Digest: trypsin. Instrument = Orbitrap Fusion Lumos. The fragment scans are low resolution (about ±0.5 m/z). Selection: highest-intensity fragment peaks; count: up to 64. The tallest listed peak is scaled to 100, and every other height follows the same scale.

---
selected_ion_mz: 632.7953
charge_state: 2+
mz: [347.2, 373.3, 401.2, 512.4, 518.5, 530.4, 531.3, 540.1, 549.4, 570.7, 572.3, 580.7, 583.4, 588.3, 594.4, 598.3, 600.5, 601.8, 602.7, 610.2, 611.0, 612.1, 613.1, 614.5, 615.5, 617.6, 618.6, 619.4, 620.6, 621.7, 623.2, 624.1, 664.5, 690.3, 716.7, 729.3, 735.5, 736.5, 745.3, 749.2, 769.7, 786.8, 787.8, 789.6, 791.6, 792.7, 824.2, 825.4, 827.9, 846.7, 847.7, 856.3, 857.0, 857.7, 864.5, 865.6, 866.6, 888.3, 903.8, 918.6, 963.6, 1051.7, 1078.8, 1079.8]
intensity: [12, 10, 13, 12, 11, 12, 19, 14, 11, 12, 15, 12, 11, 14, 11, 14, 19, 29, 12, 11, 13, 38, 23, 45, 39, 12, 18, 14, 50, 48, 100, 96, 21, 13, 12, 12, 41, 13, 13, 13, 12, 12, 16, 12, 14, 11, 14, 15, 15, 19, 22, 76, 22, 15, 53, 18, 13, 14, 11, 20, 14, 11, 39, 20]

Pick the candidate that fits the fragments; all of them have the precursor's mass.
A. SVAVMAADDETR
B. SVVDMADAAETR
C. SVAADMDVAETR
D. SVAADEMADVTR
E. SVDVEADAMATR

SVDVEADAMATR (E). Compare the matched b and y ions: 3 for A, 5 for B, 4 for C, 2 for D and 13 for E.

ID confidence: 99%
Ion assignments:
m/z 373.3: a_4
m/z 512.4: b_5-H2O
m/z 530.4: b_5
m/z 540.1: y_10++
m/z 549.4: y_5
m/z 583.4: b_6-H2O
m/z 664.5: y_6
m/z 735.5: y_7
m/z 736.5: y_7 isotope
m/z 864.5: y_8
m/z 865.6: y_8 isotope
m/z 918.6: b_9
m/z 963.6: y_9
m/z 1078.8: y_10
m/z 1079.8: y_10 isotope